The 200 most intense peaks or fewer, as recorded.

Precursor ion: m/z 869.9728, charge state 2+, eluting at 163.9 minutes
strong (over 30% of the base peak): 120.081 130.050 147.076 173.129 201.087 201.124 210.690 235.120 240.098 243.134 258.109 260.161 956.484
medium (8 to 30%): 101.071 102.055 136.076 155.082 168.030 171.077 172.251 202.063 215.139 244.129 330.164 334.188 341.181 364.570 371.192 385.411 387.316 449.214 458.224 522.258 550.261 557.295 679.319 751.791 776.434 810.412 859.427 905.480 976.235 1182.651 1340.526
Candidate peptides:
* SLEQVLLPHVDTFLQ	99%
Calculated monoisotopic mass: 1737.9301 Da
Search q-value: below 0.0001
Neutral mass: 1737.931 Da
Peptide ends: one end was not made by the enzyme
Stretches of unproven order: S1-L2, H9-F13
Fragment assignments: y1 = 147.08; a2 = 173.13; imm(F) = 120.08; y2-NH3 = 243.13; y1-NH3 = 130.05; b2 = 201.12; int EQ = 258.11; int EQ-H2O = 240.10; y8 = 956.48; y2 = 260.16; int PH = 235.12; imm(E) = 102.06; b3 = 330.16; imm(Q) = 101.07; y7 = 859.43; b4 = 458.22; y10 = 1182.65; int LEQ = 371.19; b5 = 557.30; int PHVD = 449.21; int PHV = 334.19; int PHVDT = 550.26

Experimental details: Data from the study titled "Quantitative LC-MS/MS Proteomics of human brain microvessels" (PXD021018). Sample from Homo sapiens. Brain microvessel protein solubilised with sodium deoxycholate, FASP digestion with Lys-C and trypsin, C18 desalting; 180 min reversed-phase gradient on UltiMate 3000 nanoLC coupled to Q Exactive HF, positive mode data-dependent acquisition. Conditions of this sample: material: brain microvessels; extract: tryptic peptides (FASP). Protease for the digest: trypsin. Peptides were fragmented with HCD and the spectra were recorded on Q Exactive HF.